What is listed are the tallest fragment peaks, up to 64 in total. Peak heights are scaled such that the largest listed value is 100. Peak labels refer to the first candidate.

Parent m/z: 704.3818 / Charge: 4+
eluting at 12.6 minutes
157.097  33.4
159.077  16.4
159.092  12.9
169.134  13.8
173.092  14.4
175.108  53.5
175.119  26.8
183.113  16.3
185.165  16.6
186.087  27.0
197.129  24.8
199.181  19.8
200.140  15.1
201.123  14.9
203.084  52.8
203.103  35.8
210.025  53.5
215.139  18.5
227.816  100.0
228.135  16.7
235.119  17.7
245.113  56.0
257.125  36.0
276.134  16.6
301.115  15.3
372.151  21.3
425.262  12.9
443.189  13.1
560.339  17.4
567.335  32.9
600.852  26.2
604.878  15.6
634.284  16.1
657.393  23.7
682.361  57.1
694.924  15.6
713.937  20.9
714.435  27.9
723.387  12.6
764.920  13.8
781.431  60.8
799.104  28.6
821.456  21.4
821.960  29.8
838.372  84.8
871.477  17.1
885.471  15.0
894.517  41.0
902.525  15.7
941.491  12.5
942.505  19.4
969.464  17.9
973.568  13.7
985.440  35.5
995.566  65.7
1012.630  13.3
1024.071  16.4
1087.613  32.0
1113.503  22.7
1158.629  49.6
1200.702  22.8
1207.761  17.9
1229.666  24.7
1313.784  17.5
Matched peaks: 560.339 [y6]; 902.525 [y9]; 973.568 [y10]; 1087.613 [y11]; 1200.702 [y12]; 600.852 [y12^2+]; 1313.784 [y13]; 657.393 [y13^2+]; 713.937 [y14^2+]; 894.517 [y17^2+]; 871.477 [y25^3+]; 203.103 [b2]; 200.140 [y2-H2O]; 201.123 [y2-NH3]; 175.108 [a2]; 301.115 [internal-NAD]; 714.435 [y14^2+ isotope]
Peptide: TTFAPHIDSGDFVIIINADKVALTGAK
Conf.: very likely
Precursor mass error: +0.6 ppm
Intensity explained: 23%
Bonds covered: 9 of 26
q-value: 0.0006
Order not fixed by the main ion series: F3-G10, D11-V13, D19-V21, A22-K27

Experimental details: Experimental condition: material: bacterial colonies isolated from retail chicken meat; medium: selective agar, microaerobic, 37 °C; extract: whole-cell lysate, in-gel trypsin digest. The sample was digested using trypsin. The instrument used was Orbitrap Exploris 240.